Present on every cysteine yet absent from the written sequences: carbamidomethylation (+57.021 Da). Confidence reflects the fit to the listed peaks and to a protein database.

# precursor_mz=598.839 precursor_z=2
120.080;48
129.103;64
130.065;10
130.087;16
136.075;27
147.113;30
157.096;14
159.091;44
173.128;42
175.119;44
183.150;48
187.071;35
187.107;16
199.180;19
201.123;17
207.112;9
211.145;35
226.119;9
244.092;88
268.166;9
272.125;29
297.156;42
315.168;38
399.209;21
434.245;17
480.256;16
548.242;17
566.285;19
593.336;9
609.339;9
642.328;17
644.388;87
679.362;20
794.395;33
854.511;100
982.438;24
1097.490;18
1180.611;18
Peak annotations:
m/z 147.113: y1
m/z 434.245: y4
m/z 644.388: y6
m/z 854.511: y8
m/z 187.071: b2
m/z 244.092: b3
m/z 129.103: y1-H2O
m/z 130.087: y1-NH3
m/z 268.166: internal-PIG
m/z 272.125: internal-DGV
m/z 399.209: internal-PIGM
Peptide candidates:
#1 ADGVPLPIGMVK (99%)
PTMs: none | Share of listed intensity explained: 43% | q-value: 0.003 | From protein: Intercellular adhesion molecule 1 (Icam1, Q00238) | Location: 446-457 | Neutral mass: 1195.663 Da

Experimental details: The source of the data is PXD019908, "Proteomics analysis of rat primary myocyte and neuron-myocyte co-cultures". Taxon: Rattus norvegicus. Sample conditions: material: neonatal cardiomyocyte and sympathetic neuron co-culture cells; treatment: co-culture with sympathetic stellate neurons. Protein cleavage by trypsin. Measurements were performed with Q Exactive as the instrument.